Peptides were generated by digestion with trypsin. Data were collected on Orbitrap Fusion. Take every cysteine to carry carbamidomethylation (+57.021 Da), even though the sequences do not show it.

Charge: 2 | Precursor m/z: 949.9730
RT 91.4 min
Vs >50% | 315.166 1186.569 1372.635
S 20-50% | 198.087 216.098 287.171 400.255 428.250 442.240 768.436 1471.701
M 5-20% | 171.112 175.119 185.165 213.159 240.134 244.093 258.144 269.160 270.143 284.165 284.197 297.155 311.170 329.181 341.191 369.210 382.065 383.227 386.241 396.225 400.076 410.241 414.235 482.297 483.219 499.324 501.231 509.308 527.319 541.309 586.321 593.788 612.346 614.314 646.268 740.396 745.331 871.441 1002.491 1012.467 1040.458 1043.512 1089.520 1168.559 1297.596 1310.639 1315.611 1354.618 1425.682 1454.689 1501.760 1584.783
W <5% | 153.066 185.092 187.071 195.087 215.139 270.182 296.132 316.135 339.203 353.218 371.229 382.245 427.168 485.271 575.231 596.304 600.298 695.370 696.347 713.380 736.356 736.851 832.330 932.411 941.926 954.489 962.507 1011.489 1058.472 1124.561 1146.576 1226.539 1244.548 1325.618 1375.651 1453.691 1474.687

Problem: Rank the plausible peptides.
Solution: GSAVIVGEPSMMQAVTGHK 99%

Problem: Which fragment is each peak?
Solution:
int. AV	171.112
int. PS	185.092
int. VI-CO	185.165
int. GE	187.071
int. GH	195.087
b3-H2O	198.087
int. VI	213.159
b3	216.098
int. SAV-H2O	240.134
int. SAV	258.144
int. IVG	270.182
int. AVI	284.197
a4	287.171
int. TGH	296.132
b4-H2O	297.155
b4	315.166
int. AVTG	329.181
y3	341.191
int. SAVI	371.229
a5	400.255
b5-H2O	410.241
b5	428.250
y4	442.240
a6	499.324
b6-H2O	509.308
b6	527.319
y5	541.309
int. PSMMQ	575.231
y11^2+	593.788
y6	612.346
int. PSMMQA	646.268
b8-H2O	695.370
b8	713.380
y14^2+	736.356
y14^2+ isotope	736.851
y8	871.441
y9	1002.491
y10	1089.520
y11-H2O	1168.559
y11	1186.569
y12-H2O	1297.596
y12	1315.611
y13-H2O	1354.618
y13	1372.635
y14-H2O	1453.691
y14-H2O isotope	1454.689
y14	1471.701
y15	1584.783

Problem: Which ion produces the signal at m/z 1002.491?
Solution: That's y9 at m/z 1002.491, in other words the last 9 residues (MMQAVTGHK), charge 1+.

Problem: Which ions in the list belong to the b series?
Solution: b3, b4, b5, b6 and b8.

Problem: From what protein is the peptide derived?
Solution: Acetylornithine deacetylase (argE-1, Q5LPN6, Ruegeria pomeroyi), residues 159 to 177.